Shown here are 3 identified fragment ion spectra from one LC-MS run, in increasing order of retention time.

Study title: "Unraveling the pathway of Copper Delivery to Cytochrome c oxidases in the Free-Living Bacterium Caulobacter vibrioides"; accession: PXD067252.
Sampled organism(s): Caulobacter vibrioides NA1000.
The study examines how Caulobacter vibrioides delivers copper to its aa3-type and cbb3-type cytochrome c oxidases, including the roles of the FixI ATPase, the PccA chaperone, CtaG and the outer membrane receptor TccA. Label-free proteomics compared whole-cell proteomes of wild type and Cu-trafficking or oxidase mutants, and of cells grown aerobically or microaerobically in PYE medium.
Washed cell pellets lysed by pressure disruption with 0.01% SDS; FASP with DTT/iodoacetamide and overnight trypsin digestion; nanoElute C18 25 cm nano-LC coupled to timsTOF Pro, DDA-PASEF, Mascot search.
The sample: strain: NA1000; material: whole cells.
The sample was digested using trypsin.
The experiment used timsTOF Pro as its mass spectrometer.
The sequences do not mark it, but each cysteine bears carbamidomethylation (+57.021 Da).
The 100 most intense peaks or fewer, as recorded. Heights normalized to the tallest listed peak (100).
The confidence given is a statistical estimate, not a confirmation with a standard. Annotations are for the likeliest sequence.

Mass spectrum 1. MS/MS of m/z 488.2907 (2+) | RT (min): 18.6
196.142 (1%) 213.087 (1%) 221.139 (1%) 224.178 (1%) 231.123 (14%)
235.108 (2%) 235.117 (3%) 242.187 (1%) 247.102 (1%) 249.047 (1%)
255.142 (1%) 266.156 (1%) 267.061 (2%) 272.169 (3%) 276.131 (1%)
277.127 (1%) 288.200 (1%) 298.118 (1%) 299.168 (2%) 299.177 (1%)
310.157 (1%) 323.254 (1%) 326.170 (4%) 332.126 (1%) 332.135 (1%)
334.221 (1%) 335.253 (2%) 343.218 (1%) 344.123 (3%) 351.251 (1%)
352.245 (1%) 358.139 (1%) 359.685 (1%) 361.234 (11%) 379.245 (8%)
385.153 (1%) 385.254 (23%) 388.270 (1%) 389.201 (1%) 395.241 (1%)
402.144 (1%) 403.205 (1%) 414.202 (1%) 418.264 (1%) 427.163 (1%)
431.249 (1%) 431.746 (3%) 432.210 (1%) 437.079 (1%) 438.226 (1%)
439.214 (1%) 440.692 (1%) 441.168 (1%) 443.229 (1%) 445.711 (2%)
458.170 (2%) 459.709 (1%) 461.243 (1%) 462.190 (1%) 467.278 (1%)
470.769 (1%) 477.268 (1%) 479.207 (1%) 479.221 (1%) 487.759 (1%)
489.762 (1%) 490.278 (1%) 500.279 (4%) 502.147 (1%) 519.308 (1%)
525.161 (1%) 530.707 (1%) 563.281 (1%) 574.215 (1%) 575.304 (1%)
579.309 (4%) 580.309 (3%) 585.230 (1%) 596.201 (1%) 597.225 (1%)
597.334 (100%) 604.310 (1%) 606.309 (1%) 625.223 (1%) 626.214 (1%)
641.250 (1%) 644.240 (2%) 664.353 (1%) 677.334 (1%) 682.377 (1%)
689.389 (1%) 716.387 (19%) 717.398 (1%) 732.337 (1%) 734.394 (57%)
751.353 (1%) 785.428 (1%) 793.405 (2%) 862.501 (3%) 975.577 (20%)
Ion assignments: 213.087 internal-PD, 224.178 b2-H2O, 235.117 internal-HP, 242.187 b2, 255.142 y2-NH3, 272.169 y2, 299.168 y5²⁺, 326.170 internal-PDL, 351.251 a3, 361.234 b3-H2O, 379.245 b3, 385.254 y3, 431.746 y7²⁺, 500.279 y4, 597.334 y5, 716.387 y6-H2O, 734.394 y6, 862.501 y7
Best hit: IKHPDLPR
Chance of being right: 99%
Modifications: none; Formula: C44H74N14O11; Mass error: +0.7 ppm; Protein: Amino acid permease (CCNA_01242, A0A0H3C7N3); Protein's organism: Caulobacter vibrioides; Precursor neutral mass: 974.567 Da

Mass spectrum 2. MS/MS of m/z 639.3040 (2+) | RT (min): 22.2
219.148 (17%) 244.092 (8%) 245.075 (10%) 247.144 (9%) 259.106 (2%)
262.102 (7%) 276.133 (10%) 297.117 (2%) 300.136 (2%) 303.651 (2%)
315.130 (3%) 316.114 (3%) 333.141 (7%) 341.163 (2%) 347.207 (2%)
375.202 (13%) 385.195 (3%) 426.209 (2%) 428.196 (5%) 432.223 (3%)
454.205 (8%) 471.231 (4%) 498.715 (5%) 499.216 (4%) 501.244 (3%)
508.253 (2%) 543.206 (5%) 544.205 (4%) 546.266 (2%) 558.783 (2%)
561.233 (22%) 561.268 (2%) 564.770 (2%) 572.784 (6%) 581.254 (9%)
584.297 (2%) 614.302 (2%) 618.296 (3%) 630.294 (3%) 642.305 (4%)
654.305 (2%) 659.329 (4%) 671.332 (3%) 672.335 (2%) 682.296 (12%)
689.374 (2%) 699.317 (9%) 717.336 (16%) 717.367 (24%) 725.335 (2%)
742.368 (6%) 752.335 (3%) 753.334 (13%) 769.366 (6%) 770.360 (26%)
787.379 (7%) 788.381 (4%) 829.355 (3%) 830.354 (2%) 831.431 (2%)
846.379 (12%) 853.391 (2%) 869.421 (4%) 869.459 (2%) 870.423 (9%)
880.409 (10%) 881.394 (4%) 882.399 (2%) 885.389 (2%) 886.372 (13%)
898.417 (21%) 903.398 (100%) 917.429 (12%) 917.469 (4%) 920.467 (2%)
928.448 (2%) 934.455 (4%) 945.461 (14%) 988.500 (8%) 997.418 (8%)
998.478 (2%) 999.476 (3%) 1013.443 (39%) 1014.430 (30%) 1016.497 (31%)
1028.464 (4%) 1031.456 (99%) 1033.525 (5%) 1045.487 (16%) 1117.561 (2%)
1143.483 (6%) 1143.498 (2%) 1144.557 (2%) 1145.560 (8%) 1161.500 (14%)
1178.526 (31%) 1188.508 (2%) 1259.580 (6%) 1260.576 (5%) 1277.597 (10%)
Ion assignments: 219.148 a2, 244.092 y2-H2O, 245.075 y2-NH3, 247.144 b2, 262.102 y2, 276.133 internal-FQ, 300.136 internal-PMA, 315.130 y3-H2O, 316.114 y3-NH3, 333.141 y3, 347.207 a3, 375.202 b3, 428.196 internal-PMAQ, 432.223 b4, 471.231 internal-QGER, 561.233 y5, 561.268 b5, 572.784 b10²⁺, 581.254 y10-NH3²⁺, 630.294 precursor-H2O²⁺, 689.374 a6, 699.317 y6-H2O, 717.336 y6, 717.367 b6, 829.355 y7-NH3, 830.354 y7-NH3 iso1, 846.379 y7, 885.389 y8-H2O, 886.372 y8-NH3, 903.398 y8, 917.469 a8, 945.461 b8, 988.500 a9, 998.478 b9-H2O, 999.476 b9-NH3, 1013.443 y9-H2O, 1014.430 y9-NH3, 1016.497 b9, 1031.456 y9, 1144.557 b10, 1161.500 y10-NH3, 1178.526 y10, 1277.597 precursor
Best hit: VFQGERPMAQD
Chance of being right: 99%
Modifications: none; Formula: C54H84N16O18S; Mass error: +5.0 ppm; Protein: Chaperone protein DnaK (dnaK, P20442); Protein's organism: Caulobacter vibrioides; Precursor neutral mass: 1276.593 Da; Specificity: one end was not made by the enzyme

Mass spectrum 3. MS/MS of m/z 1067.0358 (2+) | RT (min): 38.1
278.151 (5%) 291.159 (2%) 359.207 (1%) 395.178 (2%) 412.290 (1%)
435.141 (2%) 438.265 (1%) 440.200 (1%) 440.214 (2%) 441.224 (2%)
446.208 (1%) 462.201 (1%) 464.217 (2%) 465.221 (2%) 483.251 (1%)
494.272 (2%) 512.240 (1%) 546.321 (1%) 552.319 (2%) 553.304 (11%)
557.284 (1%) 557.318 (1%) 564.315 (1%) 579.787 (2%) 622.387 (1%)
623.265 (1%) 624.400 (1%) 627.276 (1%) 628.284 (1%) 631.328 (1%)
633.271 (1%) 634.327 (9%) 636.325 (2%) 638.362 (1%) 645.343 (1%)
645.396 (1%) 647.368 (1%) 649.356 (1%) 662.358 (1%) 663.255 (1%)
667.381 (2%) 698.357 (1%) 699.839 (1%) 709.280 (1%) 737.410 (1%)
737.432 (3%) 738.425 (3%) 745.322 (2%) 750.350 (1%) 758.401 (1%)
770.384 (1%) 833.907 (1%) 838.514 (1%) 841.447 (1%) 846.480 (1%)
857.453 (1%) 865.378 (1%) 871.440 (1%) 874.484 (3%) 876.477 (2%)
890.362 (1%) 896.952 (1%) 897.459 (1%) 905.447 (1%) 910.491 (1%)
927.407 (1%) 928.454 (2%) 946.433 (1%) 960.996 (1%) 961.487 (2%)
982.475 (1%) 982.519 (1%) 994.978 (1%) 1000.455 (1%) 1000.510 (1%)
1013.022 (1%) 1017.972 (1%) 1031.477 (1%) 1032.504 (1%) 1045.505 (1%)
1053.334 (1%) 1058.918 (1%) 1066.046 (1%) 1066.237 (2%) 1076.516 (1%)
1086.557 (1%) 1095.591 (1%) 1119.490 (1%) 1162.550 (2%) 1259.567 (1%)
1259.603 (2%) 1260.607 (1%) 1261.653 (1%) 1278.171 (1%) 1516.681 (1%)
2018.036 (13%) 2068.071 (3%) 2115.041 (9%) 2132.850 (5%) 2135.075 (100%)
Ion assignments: 278.151 y2, 440.214 b4, 446.208 y4-H2O, 464.217 y4, 553.304 b5, 634.327 y6, 636.325 b12²⁺, 649.356 b6-NH3, 737.410 b7, 770.384 b15-NH3²⁺, 846.480 a8, 857.453 b8-NH3, 874.484 b8, 896.952 y17²⁺, 897.459 y17²⁺ iso1, 928.454 b18²⁺, 960.996 y18²⁺, 1000.510 y19-H2O²⁺, 1086.557 b10, 1162.550 y11, 1259.603 y12, 1260.607 y12 iso1, 2018.036 y19
Best hit: DPQVLIAHPDQGIN(+0.98)GIADMK
Chance of being right: 95%
Modifications: deamidation on N14; Formula: C92H149N25O31S; Mass error: -0.1 ppm; Protein: ABC transporter substrate-binding protein (CCNA_02716, A0A0H3CCW7); Protein's organism: Caulobacter vibrioides; Precursor neutral mass: 2132.057 Da